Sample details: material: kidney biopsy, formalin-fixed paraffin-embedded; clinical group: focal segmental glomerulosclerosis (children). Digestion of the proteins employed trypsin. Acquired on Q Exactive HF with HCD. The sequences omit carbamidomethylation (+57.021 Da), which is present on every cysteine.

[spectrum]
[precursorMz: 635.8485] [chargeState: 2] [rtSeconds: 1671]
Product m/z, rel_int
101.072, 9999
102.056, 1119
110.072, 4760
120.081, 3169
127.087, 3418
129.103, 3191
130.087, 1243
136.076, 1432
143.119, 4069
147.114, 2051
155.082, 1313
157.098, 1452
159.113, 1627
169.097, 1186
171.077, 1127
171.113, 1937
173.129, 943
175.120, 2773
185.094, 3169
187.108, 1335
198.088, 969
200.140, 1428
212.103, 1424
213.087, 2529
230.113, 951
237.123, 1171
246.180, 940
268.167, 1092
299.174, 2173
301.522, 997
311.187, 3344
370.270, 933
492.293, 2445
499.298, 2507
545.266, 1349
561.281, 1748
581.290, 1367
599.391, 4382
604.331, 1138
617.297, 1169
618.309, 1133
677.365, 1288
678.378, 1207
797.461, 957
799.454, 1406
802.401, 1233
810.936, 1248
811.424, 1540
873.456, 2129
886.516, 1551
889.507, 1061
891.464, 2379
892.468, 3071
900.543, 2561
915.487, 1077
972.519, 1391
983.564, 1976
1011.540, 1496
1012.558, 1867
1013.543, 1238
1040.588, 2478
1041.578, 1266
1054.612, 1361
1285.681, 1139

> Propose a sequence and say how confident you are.
GLQVALEEFHK, probability 0.99

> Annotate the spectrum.
101.07 → imm Q
102.06 → imm E
110.07 → imm H
120.08 → imm F
129.10 → y1-H2O
130.09 → y1-NH3
143.12 → a2
147.11 → y1
171.11 → b2
299.17 → b3
873.46 → y7
972.52 → y8

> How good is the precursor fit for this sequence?
Expected m/z 635.8431; deviation +8.4 ppm.